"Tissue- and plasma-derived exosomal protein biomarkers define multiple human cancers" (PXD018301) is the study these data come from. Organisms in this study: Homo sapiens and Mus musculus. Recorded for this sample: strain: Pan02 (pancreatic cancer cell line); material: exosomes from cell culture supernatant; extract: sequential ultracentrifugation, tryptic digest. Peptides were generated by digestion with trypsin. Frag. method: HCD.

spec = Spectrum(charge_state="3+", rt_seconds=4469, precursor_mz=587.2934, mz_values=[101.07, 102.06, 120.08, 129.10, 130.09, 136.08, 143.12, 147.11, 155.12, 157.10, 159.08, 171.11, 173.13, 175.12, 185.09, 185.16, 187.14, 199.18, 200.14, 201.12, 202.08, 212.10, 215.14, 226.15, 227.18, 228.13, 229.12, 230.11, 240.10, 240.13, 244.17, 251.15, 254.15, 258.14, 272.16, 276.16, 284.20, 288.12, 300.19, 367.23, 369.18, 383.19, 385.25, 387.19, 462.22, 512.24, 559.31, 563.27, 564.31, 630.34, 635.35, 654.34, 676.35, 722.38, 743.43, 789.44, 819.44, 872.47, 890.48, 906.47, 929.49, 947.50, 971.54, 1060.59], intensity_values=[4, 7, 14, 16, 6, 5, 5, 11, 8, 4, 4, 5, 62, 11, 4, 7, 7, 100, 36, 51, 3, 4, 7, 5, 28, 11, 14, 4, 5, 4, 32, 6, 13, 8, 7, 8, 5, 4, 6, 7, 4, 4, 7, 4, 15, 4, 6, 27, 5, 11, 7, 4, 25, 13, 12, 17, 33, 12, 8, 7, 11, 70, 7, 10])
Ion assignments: 175.12 (y1), 564.31 (y4), 635.35 (y5), 722.38 (y6), 819.44 (y7), 906.47 (y8), 171.11 (b2), 272.16 (b3), 254.15 (b3-H2O), 383.19 (b4-NH3), 143.12 (a2), 244.17 (a3), 101.07 (imm. Q), 102.06 (imm. E), 120.08 (imm. F)
Candidate: GITQGPNE[Carbamidomethyl]SPSAFLER
Match probability: 0.30
Other possibilities: anything else 0.70